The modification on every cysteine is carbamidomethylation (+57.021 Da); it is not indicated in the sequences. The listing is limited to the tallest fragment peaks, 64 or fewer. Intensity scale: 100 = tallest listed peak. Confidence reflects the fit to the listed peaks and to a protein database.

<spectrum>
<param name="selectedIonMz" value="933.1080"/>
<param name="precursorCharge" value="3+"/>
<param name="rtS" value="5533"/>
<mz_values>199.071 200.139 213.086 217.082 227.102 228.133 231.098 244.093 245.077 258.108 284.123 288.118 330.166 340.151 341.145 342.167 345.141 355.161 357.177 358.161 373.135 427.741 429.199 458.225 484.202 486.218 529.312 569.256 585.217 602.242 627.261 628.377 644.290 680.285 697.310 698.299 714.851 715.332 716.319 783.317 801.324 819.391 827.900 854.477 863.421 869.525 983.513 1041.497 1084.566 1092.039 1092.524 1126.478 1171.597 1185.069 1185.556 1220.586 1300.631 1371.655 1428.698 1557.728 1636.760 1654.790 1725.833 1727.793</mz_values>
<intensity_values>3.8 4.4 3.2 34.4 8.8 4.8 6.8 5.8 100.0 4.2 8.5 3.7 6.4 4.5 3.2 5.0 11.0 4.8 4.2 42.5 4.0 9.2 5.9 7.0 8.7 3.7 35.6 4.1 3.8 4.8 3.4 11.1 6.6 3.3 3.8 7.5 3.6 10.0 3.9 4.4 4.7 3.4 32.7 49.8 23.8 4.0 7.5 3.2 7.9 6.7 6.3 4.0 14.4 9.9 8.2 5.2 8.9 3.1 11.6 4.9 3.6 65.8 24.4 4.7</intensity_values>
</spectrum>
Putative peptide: DELAGETENIAPEGAESTEPEVPREK (almost certain)
PTMs: none
Formula: C116H185N31O49
Calculated monoisotopic mass: 2796.2937 Da
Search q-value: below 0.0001
Source protein: Hyaluronan/mRNA-binding protein domain-containing protein (vig-1, H2KYR1)
Residues: 210-235
Protein's organism: Caenorhabditis elegans
Neutral mass: 2796.302 Da
Residues whose order the peaks leave open: D1-E2, E8-I10, G14-A15, P20-E21, P23-K26
Labelled peaks:
  529.312 y4
  628.377 y5
  854.477 y7
  427.741 y7++
  983.513 y8
  1084.566 y9
  1171.597 y10
  1300.631 y11
  1428.698 y13
  714.851 y13++
  1557.728 y14
  1654.790 y15
  827.900 y15++
  1725.833 y16
  863.421 y16++
  1041.497 y19++
  1092.039 y20++
  1185.069 y22++
  1220.586 y23++
  245.077 b2
  358.161 b3
  429.199 b4
  486.218 b5
  716.319 b7
  1636.760 y15-H2O
  819.391 y15-NH3++
  340.151 b3-H2O
  698.299 b7-H2O
  1126.478 b11-NH3
  217.082 a2
  330.166 a3
  458.225 a5
  200.139 NI-CO internal
  213.086 ET-H2O internal
  227.102 PE internal
  228.133 NI internal
  231.098 ET internal
  244.093 EN internal
  258.108 AGE internal
  284.123 PEG internal
  288.118 GET internal
  345.141 TEN internal
  355.161 APEG internal
  357.177 ENI internal
  484.202 PEGAE internal

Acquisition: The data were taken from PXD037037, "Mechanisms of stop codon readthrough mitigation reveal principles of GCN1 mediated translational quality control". Organisms in this study: Caenorhabditis elegans and Homo sapiens. Protein cleavage by trypsin. Fragmentation: HCD; instrument: Q Exactive HF.